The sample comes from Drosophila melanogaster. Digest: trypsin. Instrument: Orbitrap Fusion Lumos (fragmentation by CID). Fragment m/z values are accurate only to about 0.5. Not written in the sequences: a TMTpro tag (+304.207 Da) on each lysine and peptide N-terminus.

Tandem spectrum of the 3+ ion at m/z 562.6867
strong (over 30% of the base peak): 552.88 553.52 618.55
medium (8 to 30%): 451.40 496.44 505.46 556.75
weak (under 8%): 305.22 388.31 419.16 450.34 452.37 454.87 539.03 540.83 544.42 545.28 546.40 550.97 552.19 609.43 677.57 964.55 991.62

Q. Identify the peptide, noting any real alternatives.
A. {"YAVGAAATILK": 0.99}

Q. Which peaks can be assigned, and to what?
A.
* 451.40 = y(1)
* 452.37 = y(1)+i
* 454.87 = b(7)^2
* 496.44 = y(7)^2 or b(8)-18^2
* 505.46 = b(8)^2
* 552.88 = b(9)-18^2
* 556.75 = parent-18^3
* 618.55 = b(10)^2
* 677.57 = y(3)

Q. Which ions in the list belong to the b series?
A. b7, b8 and b10.

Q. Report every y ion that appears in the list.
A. y1 and y3.

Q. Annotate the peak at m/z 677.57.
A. The peak at m/z 677.57 is assigned to y(3), which represents the last 3 residues (ILK), charge 1+.

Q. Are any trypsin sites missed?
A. No, none.